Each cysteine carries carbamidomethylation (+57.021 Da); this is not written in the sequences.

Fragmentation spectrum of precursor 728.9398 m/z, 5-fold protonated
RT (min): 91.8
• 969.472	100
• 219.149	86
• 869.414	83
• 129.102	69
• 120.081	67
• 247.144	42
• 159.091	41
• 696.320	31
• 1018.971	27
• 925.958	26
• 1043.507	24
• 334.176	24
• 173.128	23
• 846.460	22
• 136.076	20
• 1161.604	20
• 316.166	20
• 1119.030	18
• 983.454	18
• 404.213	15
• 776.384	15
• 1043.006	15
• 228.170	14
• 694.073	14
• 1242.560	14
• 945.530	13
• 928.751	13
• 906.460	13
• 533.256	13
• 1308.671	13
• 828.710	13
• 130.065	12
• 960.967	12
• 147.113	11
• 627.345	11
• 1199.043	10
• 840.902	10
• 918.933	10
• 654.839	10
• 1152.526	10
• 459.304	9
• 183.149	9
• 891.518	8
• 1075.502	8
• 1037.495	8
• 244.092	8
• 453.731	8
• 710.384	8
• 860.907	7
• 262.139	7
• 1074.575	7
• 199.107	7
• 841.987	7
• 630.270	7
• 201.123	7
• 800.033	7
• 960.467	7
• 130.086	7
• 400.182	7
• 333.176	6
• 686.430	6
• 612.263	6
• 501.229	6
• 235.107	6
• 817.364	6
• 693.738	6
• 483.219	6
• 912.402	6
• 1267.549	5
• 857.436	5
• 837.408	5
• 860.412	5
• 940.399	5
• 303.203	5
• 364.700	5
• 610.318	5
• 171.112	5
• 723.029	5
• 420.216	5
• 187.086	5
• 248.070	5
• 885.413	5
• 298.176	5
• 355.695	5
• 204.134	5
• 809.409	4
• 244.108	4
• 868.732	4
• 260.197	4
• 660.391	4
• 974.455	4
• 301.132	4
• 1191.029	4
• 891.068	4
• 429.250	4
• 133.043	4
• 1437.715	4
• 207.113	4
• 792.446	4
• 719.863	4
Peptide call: KVPTSNTEGGWSCSLAEYIRHN(deam)DMPIYEAADK [very strong, 98%]
Modifications: deamidation on N22
Chemical formula: C157H238N42O54S2
Precursor error: +0.4 ppm
Backbone bonds with an ion: 22 of 31
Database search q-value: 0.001
Order not fixed by the main ion series: K1-V2, P3-N6, G9-W11, C13-L15, I19-R20
Peak labels: 129.102 = y1-H2O, 130.086 = y1-NH3, 133.043 = Imm-C(cam), 136.076 = Imm-Y, 147.113 = y1, 159.091 = Imm-W, 228.170 = b2, 244.092 = internal-EGG, 262.139 = y2, 298.176 = internal-VPT, 333.176 = y3, 355.695 = b7-H2O(2+), 364.700 = b7(2+), 400.182 = internal-PTSN, 404.213 = y4, 420.216 = b8-H2O(2+), 453.731 = y8(2+), 501.229 = internal-PTSNT, 533.256 = y5, 610.318 = b6-NH3, 627.345 = b6, 630.270 = internal-PTSNTE, 696.320 = y6, 710.384 = b7-H2O, 809.409 = y7, 828.710 = y21(3+), 837.408 = y14(2+), 857.436 = b8, 868.732 = b23(3+), 906.460 = y8, 912.402 = b24(3+), 918.933 = y15(2+), 928.751 = y24(3+), 974.455 = y16-H2O(2+), 983.454 = y16(2+), 1018.971 = y17(2+), 1037.495 = y9, 1119.030 = b20(2+), 1152.526 = y10, 1199.043 = y20(2+), 1242.560 = y21(2+), 1267.549 = y11

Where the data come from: Digestion: trypsin. The fragmentation method was HCD, and the measurements were made on Orbitrap Exploris 480.